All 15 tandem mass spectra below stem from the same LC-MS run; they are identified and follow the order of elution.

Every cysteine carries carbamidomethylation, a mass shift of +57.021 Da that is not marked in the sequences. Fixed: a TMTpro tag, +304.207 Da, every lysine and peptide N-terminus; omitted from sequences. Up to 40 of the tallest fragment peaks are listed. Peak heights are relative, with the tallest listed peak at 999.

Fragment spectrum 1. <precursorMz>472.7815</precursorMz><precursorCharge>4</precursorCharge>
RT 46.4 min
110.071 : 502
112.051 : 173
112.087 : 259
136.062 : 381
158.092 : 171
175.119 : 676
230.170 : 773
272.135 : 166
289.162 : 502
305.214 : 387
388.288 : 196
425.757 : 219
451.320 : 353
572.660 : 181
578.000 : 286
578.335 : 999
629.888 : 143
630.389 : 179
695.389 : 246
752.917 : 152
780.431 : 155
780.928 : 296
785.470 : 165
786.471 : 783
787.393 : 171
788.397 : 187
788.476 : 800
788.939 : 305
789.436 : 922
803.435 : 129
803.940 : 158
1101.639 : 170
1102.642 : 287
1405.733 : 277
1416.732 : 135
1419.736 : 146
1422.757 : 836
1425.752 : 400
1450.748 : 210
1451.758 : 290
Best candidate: GKEDKENR (90%)
Ions assigned: 175.119 -> y1; 289.162 -> y2; 305.214 -> cleaved tag; 112.087 -> immonium R-NH3; 425.757 -> y4^2; 158.092 -> y1-NH3; 272.135 -> y2-NH3

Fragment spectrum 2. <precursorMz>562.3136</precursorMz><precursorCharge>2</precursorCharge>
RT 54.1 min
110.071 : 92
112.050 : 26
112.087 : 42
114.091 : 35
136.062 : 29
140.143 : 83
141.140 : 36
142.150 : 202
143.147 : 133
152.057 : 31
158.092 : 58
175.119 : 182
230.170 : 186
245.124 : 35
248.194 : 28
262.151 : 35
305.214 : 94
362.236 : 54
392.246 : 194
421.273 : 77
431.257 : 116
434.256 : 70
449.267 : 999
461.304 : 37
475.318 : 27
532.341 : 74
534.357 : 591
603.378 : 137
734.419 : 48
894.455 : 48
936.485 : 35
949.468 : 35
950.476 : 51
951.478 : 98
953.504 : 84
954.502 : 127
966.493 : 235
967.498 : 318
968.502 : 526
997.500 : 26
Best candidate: GVAAMQSR (90%)
Ions assigned: 175.119 -> y1; 603.378 -> b4; 305.214 -> cleaved tag; 532.341 -> b3; 158.092 -> y1-NH3; 362.236 -> b1; 734.419 -> b5; 112.087 -> immonium R-NH3; 461.304 -> b2; 262.151 -> y2; 245.124 -> y2-NH3

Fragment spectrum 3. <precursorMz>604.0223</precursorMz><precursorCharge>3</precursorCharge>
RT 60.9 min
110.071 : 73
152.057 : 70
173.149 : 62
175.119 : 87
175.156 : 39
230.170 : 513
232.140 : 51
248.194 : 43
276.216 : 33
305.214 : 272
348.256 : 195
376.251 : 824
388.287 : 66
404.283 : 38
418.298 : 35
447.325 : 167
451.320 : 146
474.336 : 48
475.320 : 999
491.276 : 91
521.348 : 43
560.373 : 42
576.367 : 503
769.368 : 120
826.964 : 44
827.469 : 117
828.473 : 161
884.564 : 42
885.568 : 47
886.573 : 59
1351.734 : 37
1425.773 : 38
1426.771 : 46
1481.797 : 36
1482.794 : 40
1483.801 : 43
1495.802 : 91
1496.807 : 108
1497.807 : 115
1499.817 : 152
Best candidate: GEYDASKK (90%)
Ions assigned: 305.214 -> cleaved tag; 451.320 -> y1; 769.368 -> b4; 491.276 -> b2; 521.348 -> y4^2

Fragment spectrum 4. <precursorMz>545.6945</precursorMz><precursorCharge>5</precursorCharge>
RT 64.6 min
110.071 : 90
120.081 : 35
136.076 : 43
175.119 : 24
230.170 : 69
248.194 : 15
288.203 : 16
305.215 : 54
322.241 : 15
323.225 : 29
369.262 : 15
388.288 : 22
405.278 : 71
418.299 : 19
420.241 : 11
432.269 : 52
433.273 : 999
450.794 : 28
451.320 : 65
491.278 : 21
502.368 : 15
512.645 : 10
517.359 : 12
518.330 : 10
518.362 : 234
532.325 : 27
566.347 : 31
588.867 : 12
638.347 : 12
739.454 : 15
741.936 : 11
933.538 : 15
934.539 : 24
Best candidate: KYYLHDDREGEGSDK (90%)
Ions assigned: 110.071 -> immonium H; 451.320 -> y1; 305.215 -> cleaved tag; 136.076 -> immonium Y; 566.347 -> y2; 450.794 -> b2^2; 532.325 -> b3^2; 369.262 -> b1^2; 588.867 -> b4^2

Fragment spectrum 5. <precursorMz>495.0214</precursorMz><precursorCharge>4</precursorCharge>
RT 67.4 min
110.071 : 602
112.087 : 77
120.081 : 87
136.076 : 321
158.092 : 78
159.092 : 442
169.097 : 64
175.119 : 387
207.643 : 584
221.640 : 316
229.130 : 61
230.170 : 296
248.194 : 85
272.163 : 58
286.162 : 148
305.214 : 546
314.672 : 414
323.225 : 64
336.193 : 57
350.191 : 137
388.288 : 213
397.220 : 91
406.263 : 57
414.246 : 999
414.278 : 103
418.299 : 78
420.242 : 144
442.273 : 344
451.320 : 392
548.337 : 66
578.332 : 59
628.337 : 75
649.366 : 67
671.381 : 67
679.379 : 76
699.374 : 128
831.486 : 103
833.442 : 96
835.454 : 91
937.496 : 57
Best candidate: HEGAWMKDPAAR (99%)
Ions assigned: 414.246 -> y4; 110.071 -> immonium H; 305.214 -> cleaved tag; 159.092 -> immonium W; 314.672 -> b3^2; 175.119 -> y1; 442.273 -> b1; 221.640 -> b1^2; 286.162 -> b2^2; 350.191 -> b4^2; 699.374 -> b4; 414.278 -> a1; 397.220 -> y4-NH3; 158.092 -> y1-NH3; 112.087 -> immonium R-NH3; 679.379 -> int MKD; 628.337 -> b3; 671.381 -> a4; 548.337 -> int KD; 169.097 -> int PA; 229.130 -> y2-NH3

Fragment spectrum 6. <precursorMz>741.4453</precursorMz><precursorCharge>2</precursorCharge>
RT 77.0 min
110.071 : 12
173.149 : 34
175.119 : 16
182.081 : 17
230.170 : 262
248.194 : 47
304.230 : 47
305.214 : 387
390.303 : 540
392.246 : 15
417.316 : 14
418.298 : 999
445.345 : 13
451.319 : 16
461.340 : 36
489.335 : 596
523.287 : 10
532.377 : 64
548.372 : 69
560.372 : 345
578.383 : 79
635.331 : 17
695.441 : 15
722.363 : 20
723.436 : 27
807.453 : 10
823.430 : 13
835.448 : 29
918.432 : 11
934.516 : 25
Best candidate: SQDSLVPK (90%)
Ions assigned: 305.214 -> cleaved tag; 548.372 -> y2; 835.448 -> b5; 934.516 -> b6; 722.363 -> b4; 635.331 -> b3; 451.319 -> y1; 392.246 -> b1; 807.453 -> a5

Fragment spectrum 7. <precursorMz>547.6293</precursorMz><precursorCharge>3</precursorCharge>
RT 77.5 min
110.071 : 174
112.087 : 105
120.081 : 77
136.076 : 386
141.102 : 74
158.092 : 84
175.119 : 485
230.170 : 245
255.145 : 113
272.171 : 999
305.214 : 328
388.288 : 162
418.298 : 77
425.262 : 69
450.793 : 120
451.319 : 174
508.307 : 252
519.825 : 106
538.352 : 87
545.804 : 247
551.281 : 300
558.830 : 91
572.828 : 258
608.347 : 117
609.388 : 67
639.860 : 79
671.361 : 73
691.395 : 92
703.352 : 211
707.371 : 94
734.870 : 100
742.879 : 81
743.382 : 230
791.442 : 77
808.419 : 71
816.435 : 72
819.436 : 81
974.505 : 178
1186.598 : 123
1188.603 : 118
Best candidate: MDVGTIYREPR (99%)
Ions assigned: 272.171 -> y2; 175.119 -> y1; 136.076 -> immonium Y; 305.214 -> cleaved tag; 551.281 -> b2; 545.804 -> y9^2; 703.352 -> y5-NH3; 974.505 -> y8-NH3; 1188.603 -> y10-NH3; 255.145 -> y2-NH3; 112.087 -> immonium R-NH3; 707.371 -> b4; 158.092 -> y1-NH3; 816.435 -> y6-NH3; 808.419 -> b5

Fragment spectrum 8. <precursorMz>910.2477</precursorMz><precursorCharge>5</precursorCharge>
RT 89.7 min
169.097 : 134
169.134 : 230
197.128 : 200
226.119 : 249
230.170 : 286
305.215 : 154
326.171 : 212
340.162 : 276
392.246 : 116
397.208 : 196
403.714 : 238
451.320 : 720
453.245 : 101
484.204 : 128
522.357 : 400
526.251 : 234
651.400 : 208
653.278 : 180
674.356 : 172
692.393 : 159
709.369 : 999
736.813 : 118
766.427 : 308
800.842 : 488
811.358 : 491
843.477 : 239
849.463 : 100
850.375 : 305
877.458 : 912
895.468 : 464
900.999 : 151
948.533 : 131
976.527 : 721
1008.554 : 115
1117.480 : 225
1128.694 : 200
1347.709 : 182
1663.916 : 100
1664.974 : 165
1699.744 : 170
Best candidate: STSEPAVPPEEAEPHTEPEEQVPVEAEPQNIEDEAK (90%)
Ions assigned: 709.369 -> b4; 877.458 -> b6; 976.527 -> b7; 451.320 -> y1; 895.468 -> y5; 522.357 -> y2; 766.427 -> y4; 340.162 -> int PQN; 226.119 -> int PQ; 526.251 -> int PVEAE; 169.134 -> int VP-CO; 326.171 -> int PVE; 651.400 -> y3; 197.128 -> int VP; 397.208 -> int EPAV; 1347.709 -> y9; 653.278 -> int PPEEAE; 674.356 -> y9^2; 305.215 -> cleaved tag; 169.097 -> int PA; 948.533 -> a7; 484.204 -> int PEEQ; 392.246 -> b1; 1008.554 -> y6; 453.245 -> int PQNI; 849.463 -> a6

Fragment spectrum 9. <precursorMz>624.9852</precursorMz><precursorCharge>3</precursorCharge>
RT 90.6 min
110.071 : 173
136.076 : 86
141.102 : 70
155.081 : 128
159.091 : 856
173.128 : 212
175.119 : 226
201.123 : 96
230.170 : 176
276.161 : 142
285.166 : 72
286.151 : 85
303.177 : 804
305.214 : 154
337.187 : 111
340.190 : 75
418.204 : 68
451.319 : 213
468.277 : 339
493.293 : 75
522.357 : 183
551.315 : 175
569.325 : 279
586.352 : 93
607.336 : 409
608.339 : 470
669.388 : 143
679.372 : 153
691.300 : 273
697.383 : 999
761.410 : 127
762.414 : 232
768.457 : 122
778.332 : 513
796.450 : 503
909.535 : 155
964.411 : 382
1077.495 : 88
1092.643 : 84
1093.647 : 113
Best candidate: YTQVLWSGSEDQR (99%)
Ions assigned: 697.383 -> b3; 159.091 -> immonium W; 303.177 -> y2; 778.332 -> y7; 796.450 -> b4; 964.411 -> y8; 468.277 -> b1; 569.325 -> b2; 691.300 -> y6; 175.119 -> y1; 551.315 -> b2-H2O; 909.535 -> b5; 305.214 -> cleaved tag; 679.372 -> b3-H2O; 669.388 -> a3; 768.457 -> a4; 1077.495 -> y9; 136.076 -> immonium Y; 286.151 -> y2-NH3; 285.166 -> y2-H2O; 418.204 -> y3

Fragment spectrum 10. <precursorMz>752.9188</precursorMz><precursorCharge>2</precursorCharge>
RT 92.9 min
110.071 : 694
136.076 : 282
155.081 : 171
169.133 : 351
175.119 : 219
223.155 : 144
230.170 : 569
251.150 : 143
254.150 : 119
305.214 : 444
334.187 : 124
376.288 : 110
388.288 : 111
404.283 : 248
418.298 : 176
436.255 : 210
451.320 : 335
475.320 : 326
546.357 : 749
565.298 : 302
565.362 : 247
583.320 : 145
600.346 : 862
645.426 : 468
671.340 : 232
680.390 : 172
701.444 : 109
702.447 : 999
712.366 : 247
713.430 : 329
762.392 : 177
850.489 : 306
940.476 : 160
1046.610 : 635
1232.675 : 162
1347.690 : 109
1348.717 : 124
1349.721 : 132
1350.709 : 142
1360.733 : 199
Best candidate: MEFIDNK (90%)
Ions assigned: 305.214 -> cleaved tag; 451.320 -> y1; 565.298 -> b2; 565.362 -> y2; 712.366 -> b3; 436.255 -> b1; 680.390 -> y3; 940.476 -> b5
Likely interfering peptide: VAAVGPVGAGEPVHLPQTVR (3+, m/z 753.44): 175.119 -> y1; 475.320 -> b2; 546.357 -> b3; 600.346 -> y5; 645.426 -> b4; 702.447 -> b5; 713.430 -> y6; 850.489 -> y7; 1046.610 -> y9; 1232.675 -> y11; 1360.733 -> y13

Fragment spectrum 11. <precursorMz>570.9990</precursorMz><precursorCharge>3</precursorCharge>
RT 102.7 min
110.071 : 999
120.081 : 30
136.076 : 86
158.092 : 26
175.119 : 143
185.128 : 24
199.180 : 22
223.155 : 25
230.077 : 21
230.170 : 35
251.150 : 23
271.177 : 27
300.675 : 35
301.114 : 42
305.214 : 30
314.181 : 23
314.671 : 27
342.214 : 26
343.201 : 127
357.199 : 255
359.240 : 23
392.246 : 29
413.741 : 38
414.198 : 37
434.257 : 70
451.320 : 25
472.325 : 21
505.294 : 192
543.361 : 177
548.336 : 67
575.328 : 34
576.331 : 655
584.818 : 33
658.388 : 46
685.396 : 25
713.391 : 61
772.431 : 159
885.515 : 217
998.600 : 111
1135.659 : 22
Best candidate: EAAHLLNDALAIR (99%)
Ions assigned: 110.071 -> immonium H; 576.331 -> b3; 357.199 -> b4^2; 885.515 -> y8; 505.294 -> b2; 543.361 -> y5; 772.431 -> y7; 175.119 -> y1; 998.600 -> y9; 434.257 -> b1; 548.336 -> a3; 713.391 -> b4; 658.388 -> y6; 301.114 -> int NDA; 413.741 -> b5^2; 414.198 -> int LNDA; 584.818 -> b8^2; 305.214 -> cleaved tag; 271.177 -> y2-NH3; 342.214 -> y3-NH3; 158.092 -> y1-NH3; 685.396 -> a4; 223.155 -> int HL-CO; 185.128 -> int AL; 359.240 -> y3; 251.150 -> int HL; 1135.659 -> y10; 472.325 -> y4; 230.077 -> int ND

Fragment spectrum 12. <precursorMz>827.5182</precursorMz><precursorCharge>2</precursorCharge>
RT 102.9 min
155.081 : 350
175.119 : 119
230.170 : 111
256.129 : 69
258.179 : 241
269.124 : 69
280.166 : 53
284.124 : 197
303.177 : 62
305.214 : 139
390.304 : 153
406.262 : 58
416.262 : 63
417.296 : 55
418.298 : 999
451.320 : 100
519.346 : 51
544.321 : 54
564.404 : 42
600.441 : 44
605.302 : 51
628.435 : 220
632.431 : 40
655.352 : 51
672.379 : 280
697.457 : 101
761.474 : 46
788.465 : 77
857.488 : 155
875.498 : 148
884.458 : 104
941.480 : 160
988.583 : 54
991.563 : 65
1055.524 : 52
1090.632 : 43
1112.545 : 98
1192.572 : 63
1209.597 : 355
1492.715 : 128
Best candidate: TLLETEVIK (90%)
Ions assigned: 305.214 -> cleaved tag; 451.320 -> y1; 991.563 -> b6; 406.262 -> b1; 519.346 -> b2; 761.474 -> b4; 1090.632 -> b7; 564.404 -> y2; 632.431 -> b3
Likely interfering peptide: LPLCSLPGEPGNGPDQQLQR (3+, m/z 827.44): 175.119 -> y1; 303.177 -> y2; 416.262 -> y3; 544.321 -> y4; 628.435 -> b3; 672.379 -> y5; 788.465 -> b4; 875.498 -> b5; 884.458 -> y7; 941.480 -> y8; 988.583 -> b6; 1055.524 -> y9; 1112.545 -> y10; 1209.597 -> y11; 1492.715 -> y14

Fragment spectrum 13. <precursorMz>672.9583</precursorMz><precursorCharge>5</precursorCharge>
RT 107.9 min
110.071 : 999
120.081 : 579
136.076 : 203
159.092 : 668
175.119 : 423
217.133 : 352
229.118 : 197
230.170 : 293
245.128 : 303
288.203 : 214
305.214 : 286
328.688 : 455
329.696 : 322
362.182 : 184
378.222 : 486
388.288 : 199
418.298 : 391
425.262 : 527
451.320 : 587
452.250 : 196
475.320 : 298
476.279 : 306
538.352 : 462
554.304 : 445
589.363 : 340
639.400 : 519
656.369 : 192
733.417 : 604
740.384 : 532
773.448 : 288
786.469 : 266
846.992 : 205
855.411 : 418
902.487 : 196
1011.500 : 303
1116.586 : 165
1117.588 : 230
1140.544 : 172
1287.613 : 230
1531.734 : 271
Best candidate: IGNSGVEEIKGHPFFEGVDWEHIR (99%)
Ions assigned: 110.071 -> immonium H; 159.092 -> immonium W; 733.417 -> b5; 120.081 -> immonium F; 740.384 -> y5; 425.262 -> y3; 554.304 -> y4; 175.119 -> y1; 855.411 -> y6; 418.298 -> b1; 217.133 -> int PF-CO; 589.363 -> b3; 1011.500 -> y8; 245.128 -> int PF; 475.320 -> b2; 305.214 -> cleaved tag; 1531.734 -> y12; 1287.613 -> y10; 288.203 -> y2; 846.992 -> b11^2; 229.118 -> int VE; 362.182 -> y5-NH3^2; 1140.544 -> y9

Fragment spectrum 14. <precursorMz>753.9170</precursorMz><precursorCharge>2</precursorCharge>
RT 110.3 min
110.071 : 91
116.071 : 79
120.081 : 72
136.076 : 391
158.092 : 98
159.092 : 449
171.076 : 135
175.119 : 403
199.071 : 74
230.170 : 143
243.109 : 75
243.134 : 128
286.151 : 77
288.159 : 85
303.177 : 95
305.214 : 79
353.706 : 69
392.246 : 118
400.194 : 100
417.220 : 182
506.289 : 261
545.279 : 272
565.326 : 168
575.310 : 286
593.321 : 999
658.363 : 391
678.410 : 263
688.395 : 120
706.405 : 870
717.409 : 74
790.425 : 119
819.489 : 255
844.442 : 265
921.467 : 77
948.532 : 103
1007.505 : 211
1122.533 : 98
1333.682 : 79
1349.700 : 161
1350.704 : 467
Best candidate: NIEEMVAQLR (85%)
Ions assigned: 175.119 -> y1; 790.425 -> b4; 158.092 -> y1-NH3; 305.214 -> cleaved tag; 921.467 -> b5; 717.409 -> y6
Likely interfering peptide: SNSLLESTDYWLQNQR (3+, m/z 753.38): 303.177 -> y2; 417.220 -> y3; 506.289 -> b2; 545.279 -> y4; 593.321 -> b3; 658.363 -> y5; 706.405 -> b4; 819.489 -> b5; 844.442 -> y6; 948.532 -> b6; 1007.505 -> y7; 1122.533 -> y8

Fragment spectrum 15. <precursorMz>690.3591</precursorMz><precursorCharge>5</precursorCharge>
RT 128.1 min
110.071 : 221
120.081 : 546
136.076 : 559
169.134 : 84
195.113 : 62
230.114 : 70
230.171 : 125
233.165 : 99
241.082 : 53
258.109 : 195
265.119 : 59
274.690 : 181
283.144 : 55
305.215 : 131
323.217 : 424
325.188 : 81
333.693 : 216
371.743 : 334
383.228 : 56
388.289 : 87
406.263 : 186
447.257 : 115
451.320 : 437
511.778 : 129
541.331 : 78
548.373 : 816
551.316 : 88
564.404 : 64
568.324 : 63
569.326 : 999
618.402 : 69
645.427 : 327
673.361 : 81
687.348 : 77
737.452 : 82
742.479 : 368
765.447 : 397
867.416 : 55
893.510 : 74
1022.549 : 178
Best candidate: TYPVQEYFLEDCIQMTHFVPPPK (90%)
Ions assigned: 569.326 -> b2; 548.373 -> y2; 136.076 -> immonium Y; 120.081 -> immonium F; 451.320 -> y1; 323.217 -> y3^2; 765.447 -> b4; 742.479 -> y4; 371.743 -> y4^2; 645.427 -> y3; 110.071 -> immonium H; 258.109 -> int QE; 406.263 -> b1; 274.690 -> y2^2; 1022.549 -> b6; 305.215 -> cleaved tag; 551.316 -> b2-H2O; 737.452 -> a4; 325.188 -> int PVQ; 541.331 -> a2; 893.510 -> b5; 230.114 -> int QE-CO; 195.113 -> int PP

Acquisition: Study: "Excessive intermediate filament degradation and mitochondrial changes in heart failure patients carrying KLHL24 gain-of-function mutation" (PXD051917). Biological source: Homo sapiens. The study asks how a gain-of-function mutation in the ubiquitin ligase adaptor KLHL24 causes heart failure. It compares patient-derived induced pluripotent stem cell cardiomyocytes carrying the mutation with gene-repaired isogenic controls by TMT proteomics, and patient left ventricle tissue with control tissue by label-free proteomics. The proteins had been digested by trypsin. Instrument: Orbitrap Exploris 480 (fragmentation by HCD).